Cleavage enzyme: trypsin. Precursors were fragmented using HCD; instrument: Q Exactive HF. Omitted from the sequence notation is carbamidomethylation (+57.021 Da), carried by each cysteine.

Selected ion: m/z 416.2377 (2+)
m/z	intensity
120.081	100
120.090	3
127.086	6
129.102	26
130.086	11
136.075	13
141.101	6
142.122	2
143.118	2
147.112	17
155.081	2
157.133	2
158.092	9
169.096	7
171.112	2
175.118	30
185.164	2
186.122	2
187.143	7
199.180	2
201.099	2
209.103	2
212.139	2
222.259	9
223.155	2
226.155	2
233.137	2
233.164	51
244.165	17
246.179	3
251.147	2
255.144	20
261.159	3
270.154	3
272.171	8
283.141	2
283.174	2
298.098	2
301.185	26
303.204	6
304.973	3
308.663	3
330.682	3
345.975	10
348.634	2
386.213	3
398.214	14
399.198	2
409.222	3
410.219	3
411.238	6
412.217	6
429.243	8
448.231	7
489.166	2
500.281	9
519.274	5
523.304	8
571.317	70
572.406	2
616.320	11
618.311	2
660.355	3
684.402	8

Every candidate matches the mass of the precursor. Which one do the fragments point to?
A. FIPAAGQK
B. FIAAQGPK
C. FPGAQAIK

FIAAQGPK, candidate B.

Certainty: 99%
Explained peaks:
120.081 → Imm-F
571.317 → y6
233.164 → a2
129.102 → y1-H2O
301.185 → y3
244.165 → y2
147.112 → y1
130.086 → y1-NH3
500.281 → y5
429.243 → y4
684.402 → y7
412.217 → y4-NH3
127.086 → GP-CO internal
261.159 → b2
283.141 → QGP internal
226.155 → y2-H2O
155.081 → GP internal
283.174 → y3-H2O